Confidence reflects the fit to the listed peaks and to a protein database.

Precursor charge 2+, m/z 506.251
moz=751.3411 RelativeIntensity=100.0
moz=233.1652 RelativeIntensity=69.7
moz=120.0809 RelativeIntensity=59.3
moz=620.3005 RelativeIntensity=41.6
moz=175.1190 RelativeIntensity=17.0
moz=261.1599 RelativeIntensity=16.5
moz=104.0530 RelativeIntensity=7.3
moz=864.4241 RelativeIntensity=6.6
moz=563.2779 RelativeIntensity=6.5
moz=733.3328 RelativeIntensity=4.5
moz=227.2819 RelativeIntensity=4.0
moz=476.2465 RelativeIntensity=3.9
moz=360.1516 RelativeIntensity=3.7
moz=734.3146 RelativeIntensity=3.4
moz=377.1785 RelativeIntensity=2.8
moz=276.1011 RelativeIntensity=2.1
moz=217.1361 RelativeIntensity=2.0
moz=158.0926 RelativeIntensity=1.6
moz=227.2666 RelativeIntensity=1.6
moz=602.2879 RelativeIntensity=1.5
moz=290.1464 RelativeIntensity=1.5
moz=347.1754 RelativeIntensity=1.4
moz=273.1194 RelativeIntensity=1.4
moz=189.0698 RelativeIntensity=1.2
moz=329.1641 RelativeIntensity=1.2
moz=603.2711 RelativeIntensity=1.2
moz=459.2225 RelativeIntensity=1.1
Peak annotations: y1 +R 175.1190, y2 +D 290.1464, y3 +S 377.1785, y4 +V 476.2465, y5 +S 563.2779, y6 +G 620.3005, y7 +M 751.3411, y8 +I 864.4241, b2 +FI 261.1599, y1-NH3 158.0926, y2-NH3 273.1194, y3-NH3 360.1516, y4-NH3 459.2225, y6-H2O 602.2879, y6-NH3 603.2711, y7-H2O 733.3328, y7-NH3 734.3146, a2 233.1652, internal MG 189.0698, internal MGS 276.1011, imm. M 104.0530, imm. F 120.0809
Match: FIMGSVSDR
Estimated probability: 99%
Calculated mass: 1010.4855 Da; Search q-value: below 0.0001; Measured neutral mass: 1010.487 Da

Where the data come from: enzyme=trypsin. Which fragmentation method? HCD.